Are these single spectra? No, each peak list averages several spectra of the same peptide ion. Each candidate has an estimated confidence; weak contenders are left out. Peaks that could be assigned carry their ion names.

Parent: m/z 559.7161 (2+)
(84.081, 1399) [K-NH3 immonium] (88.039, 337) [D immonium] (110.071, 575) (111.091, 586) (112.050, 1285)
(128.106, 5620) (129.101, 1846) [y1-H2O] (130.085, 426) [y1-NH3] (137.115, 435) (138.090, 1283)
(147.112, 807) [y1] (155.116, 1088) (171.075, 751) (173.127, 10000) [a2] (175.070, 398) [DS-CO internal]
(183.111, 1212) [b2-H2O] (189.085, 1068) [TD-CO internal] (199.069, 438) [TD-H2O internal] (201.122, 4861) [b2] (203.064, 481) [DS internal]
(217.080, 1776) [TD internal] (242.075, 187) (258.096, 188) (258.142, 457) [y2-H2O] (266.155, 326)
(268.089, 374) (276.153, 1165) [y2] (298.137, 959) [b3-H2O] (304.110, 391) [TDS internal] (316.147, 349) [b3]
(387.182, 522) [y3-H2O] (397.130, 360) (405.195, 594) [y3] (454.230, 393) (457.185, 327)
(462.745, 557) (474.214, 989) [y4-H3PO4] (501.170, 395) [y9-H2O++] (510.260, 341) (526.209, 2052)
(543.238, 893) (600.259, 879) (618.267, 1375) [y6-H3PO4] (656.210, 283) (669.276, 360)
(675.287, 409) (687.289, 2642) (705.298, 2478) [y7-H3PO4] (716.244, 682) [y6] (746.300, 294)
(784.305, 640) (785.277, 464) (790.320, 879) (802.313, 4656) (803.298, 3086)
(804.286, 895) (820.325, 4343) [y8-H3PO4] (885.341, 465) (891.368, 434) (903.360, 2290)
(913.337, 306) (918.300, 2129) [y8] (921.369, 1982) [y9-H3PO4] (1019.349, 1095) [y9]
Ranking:
- VTDSGSS(ph)EEK (80%)
- VTDSGS(ph)SEEK (15%)
From protein: Osteopontin (Spp1, P10923); Residues: 21-30; Protein's organism: Mus musculus

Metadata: This one is from Mus musculus. The peptide ions were fragmented by HCD.